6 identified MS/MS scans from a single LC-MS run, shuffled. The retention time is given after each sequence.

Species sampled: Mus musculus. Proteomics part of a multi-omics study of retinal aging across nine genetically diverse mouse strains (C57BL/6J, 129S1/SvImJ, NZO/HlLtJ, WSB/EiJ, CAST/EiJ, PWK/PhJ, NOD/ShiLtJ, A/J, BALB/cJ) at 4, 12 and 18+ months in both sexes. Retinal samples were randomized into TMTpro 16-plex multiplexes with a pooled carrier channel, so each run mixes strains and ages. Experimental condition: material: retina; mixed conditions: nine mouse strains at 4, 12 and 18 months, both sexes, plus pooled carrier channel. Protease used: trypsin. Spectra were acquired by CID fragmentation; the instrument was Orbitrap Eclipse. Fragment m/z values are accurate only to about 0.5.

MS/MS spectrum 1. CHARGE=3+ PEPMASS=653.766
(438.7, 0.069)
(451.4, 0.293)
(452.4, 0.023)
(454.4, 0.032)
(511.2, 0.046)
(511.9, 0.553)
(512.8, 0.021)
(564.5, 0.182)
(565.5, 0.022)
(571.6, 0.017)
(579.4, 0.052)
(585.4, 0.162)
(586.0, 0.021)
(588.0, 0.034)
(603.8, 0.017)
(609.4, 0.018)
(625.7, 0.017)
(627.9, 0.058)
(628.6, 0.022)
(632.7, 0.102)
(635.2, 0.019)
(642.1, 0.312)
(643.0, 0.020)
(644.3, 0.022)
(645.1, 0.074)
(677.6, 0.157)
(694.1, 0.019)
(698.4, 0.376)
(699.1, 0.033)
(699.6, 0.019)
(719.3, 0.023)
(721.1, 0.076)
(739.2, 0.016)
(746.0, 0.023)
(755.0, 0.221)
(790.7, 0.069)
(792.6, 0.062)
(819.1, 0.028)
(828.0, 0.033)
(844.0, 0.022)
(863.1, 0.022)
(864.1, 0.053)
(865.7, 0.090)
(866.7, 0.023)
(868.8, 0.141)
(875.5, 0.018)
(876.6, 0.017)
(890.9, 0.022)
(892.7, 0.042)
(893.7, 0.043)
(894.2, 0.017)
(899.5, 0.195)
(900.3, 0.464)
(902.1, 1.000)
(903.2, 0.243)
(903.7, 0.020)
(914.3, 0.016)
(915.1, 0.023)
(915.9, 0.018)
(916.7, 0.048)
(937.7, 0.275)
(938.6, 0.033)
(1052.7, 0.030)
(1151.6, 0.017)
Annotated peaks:
ion	m/z
y1	451.4
y2	564.5
y3	677.6
y4	790.7
y5	937.7
y6	1052.7
y8++	792.6
b3++	454.4
b4++	511.9
b5++	585.4
b6++	642.1
b7++	698.4
b8++	755.0
y1 isotope	452.4
y2 isotope	565.5
y5 isotope	938.6
Shortlist:
#1 (tmtpro)-AK(tmtpro)VDFILLK(tmtpro): 0.99
Retention time: 97.9 min

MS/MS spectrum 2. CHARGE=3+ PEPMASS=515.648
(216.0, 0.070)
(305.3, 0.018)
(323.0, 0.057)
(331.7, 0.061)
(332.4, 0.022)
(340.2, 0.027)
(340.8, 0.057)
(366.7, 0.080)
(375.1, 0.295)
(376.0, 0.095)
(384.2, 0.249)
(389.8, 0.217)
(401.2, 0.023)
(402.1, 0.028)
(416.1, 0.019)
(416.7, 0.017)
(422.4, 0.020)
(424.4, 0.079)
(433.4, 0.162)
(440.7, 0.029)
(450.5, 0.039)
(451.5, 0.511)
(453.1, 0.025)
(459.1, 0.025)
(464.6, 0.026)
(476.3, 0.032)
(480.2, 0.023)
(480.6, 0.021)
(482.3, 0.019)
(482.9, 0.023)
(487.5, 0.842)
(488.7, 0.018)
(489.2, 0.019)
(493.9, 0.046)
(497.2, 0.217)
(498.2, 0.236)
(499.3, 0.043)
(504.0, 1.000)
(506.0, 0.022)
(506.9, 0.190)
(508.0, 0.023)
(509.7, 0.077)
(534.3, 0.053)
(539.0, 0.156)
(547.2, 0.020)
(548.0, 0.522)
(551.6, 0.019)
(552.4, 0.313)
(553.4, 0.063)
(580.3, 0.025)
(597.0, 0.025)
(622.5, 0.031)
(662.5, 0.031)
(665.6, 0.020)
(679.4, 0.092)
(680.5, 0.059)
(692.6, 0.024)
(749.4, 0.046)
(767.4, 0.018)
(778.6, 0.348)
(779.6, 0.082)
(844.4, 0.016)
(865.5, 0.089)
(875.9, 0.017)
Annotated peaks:
ion	m/z
y1	451.5
y2	552.4
y4++	384.2
b3	622.5
b4	679.4
b4++	340.2
b5	778.6
b5++	389.8
b6	865.5
b7++	497.2
b8++	548.0
y2-H2O	534.3
y3-H2O	662.5
b8-H2O++	539.0
b6++ or y1-H2O	433.4
y2 isotope	553.4
b5 isotope	779.6
Shortlist:
#1 (tmtpro)-LGFGVSQTK(tmtpro): 0.99
Retention time: 75.6 min

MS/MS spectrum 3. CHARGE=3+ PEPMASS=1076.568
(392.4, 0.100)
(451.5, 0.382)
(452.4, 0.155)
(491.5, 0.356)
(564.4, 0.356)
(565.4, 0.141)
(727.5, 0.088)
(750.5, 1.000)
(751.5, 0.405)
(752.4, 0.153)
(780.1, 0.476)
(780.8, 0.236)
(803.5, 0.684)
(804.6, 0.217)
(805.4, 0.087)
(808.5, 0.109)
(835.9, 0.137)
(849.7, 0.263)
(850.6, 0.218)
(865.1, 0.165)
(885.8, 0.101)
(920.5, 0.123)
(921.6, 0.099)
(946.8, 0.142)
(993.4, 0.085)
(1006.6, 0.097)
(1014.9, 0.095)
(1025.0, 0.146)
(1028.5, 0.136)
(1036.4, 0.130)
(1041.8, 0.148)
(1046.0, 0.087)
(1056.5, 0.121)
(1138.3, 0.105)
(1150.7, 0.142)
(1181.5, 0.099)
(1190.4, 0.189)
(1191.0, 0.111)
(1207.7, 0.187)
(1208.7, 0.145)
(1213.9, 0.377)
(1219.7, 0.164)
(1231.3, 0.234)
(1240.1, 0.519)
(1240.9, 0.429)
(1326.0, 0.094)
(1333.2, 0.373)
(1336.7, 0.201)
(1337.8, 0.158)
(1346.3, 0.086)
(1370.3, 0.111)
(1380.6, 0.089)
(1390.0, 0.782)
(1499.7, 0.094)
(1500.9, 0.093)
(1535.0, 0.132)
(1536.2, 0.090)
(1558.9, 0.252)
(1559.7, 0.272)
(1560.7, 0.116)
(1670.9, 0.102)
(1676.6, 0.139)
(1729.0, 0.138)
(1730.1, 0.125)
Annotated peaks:
ion	m/z
y1	451.5
y2	564.4
y3	750.5
y4	849.7
y6	1150.7
y7	1207.7
y8	1336.7
y9	1499.7
y11++	835.9
y15++	1036.4
b1	392.4
b2	491.5
b5	803.5
b7	1028.5
b12	1558.9
b12++	780.1
b13++	808.5
b14	1729.0
b14++	865.1
b15++	946.8
b19++	1190.4
b20++	1240.1
y1 isotope	452.4
y2 isotope	565.4
y3 isotope	751.5
b5 isotope	804.6
y7 isotope	1208.7
y8 isotope	1337.8
b12 isotope	1559.7
b14 isotope	1730.1
Shortlist:
#1 (tmtpro)-SVPSQPQESTNVGLYEGDWVWLK(tmtpro): 0.99
Retention time: 121.4 min

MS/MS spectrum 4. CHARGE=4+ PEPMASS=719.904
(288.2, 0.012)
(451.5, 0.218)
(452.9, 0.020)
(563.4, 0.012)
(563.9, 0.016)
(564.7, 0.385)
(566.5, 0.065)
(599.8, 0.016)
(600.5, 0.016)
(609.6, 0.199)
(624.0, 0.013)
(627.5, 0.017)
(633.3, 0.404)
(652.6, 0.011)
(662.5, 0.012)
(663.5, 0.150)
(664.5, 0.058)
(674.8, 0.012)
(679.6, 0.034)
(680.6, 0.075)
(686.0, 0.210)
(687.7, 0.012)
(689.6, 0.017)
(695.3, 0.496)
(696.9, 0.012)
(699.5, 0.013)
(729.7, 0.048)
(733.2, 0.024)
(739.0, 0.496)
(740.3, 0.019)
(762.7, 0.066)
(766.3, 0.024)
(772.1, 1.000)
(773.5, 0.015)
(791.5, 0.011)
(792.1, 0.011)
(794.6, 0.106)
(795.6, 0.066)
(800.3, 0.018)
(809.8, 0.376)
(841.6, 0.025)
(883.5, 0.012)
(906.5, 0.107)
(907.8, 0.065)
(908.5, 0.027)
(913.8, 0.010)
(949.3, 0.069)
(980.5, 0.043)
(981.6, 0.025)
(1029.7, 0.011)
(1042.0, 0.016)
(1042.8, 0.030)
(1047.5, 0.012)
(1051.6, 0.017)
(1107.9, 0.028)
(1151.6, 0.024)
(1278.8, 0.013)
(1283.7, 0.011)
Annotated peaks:
ion	m/z
y1	451.5
y2	564.7
y3	663.5
y4	794.6
y5	980.5
y12+++	679.6
b4	841.6
b9+++	566.5
b10+++	609.6
b11++	949.3
b11+++	633.3
b12+++	695.3
b13++	1107.9
b13+++	739.0
b14+++	772.1
b15+++	809.8
y3 isotope	664.5
y4 isotope	795.6
y5 isotope	981.6
Shortlist:
#1 (tmtpro)-FFLENGK(tmtpro)HDEAWMVLK(tmtpro): 0.99
Retention time: 103.8 min

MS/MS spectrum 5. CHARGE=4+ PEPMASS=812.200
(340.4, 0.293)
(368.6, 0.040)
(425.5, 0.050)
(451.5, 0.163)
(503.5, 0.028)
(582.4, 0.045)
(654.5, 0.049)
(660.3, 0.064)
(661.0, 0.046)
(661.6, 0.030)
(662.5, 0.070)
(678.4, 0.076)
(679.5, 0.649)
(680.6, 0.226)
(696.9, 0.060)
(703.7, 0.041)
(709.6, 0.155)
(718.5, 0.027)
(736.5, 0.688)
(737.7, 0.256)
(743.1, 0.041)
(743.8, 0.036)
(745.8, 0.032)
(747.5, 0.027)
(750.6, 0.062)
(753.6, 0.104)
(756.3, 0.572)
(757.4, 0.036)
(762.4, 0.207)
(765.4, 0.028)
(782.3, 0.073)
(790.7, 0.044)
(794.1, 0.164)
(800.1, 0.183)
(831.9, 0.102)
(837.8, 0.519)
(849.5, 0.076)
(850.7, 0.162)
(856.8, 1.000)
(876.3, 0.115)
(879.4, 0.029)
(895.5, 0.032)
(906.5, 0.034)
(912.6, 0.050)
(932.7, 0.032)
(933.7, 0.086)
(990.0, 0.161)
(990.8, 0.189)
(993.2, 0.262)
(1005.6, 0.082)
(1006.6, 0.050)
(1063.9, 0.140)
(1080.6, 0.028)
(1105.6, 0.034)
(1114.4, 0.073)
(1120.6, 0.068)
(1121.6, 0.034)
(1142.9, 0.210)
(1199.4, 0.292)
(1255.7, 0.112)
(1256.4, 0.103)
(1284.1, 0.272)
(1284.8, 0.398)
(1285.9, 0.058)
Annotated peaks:
ion	m/z
y1	451.5
y2	582.4
y3	679.5
y3++	340.4
y4	736.5
y14+++	709.6
y17+++	800.1
b3	762.4
b5	906.5
b6	1005.6
b10++	876.3
b11++	933.7
b12++	990.0
b14++	1114.4
b15++	1142.9
b17++	1255.7
b18++	1284.1
y4-H2O	718.5
y14++ or b13++	1063.9
y17++ or b16++	1199.4
y3 isotope	680.6
b6 isotope	1006.6
Shortlist:
#1 (tmtpro)-MYYSGVDPTK(tmtpro)DIFTGLIGPMK(tmtpro): 0.99
Retention time: 126.3 min

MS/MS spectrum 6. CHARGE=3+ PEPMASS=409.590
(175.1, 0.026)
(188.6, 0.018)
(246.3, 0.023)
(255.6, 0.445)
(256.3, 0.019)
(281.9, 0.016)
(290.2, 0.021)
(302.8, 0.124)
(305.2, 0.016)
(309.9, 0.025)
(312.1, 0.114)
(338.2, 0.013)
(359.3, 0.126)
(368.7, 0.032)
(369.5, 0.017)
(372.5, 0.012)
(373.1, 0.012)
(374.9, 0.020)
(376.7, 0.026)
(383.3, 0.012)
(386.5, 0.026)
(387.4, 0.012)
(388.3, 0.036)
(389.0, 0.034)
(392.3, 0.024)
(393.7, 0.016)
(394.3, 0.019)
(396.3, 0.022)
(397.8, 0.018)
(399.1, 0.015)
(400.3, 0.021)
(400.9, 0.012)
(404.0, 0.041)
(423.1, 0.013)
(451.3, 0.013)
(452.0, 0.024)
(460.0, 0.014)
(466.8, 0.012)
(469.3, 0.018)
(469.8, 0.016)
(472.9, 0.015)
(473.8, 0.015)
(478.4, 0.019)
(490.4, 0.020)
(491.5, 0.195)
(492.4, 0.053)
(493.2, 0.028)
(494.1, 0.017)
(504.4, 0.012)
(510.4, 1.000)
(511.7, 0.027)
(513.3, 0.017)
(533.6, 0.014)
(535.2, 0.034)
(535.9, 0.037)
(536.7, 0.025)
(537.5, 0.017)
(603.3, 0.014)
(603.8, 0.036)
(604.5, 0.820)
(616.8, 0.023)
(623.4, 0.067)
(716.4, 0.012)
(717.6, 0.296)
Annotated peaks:
ion	m/z
y4	510.4
y4++	255.6
y5	623.4
b1	392.3
b2	491.5
b3	604.5
b3++	302.8
b4	717.6
b4++	359.3
y3-NH3	396.3
y2 or y5++	312.1
b2 isotope	492.4
Shortlist:
#1 (tmtpro)-SVLLPTHR: 0.99
Retention time: 48.4 min